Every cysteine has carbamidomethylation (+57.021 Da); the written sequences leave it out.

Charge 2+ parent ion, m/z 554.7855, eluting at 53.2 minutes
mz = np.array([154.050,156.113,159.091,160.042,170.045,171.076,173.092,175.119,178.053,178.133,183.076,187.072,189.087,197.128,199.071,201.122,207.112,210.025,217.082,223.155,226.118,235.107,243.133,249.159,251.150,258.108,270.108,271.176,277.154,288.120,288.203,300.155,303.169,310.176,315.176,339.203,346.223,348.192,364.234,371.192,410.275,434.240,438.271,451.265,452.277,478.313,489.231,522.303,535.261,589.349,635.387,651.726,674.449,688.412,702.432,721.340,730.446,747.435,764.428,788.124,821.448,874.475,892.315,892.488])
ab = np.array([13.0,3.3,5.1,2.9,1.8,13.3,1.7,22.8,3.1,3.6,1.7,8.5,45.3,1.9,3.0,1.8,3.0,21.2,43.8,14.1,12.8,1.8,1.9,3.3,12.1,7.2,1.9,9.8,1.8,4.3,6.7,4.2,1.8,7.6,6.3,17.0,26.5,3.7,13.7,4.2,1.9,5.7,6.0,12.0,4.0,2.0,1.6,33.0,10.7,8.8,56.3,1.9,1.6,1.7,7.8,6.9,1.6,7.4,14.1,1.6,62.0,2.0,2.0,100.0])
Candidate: SEAGELAYLR - secure
Molecular formula: C48H77N13O17 | Monoisotopic mass: 1107.5560 Da | Precursor error: +0.4 ppm | Measured neutral mass: 1107.556 Da | Specificity: one end was not made by the enzyme | Stretches of unproven order: S1-E2
Fragment matches: 175.119 is y1; 187.072 is int(GE); 189.087 is a2; 199.071 is b2-18; 207.112 is int(AY-28); 217.082 is b2; 235.107 is int(AY); 243.133 is int(EL); 249.159 is int(YL-28); 258.108 is int(EAG); 270.108 is b3-18; 271.176 is y2-17; 277.154 is int(YL); 288.120 is b3; 288.203 is y2; 300.155 is int(GEL); 348.192 is int(LAY); 371.192 is int(AGEL); 434.240 is y3-17; 451.265 is y3; 522.303 is y4; 635.387 is y5; 764.428 is y6; 821.448 is y7; 874.475 is y8-18; 892.488 is y8

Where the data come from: The digestion used trypsin. Source instrument: Q Exactive.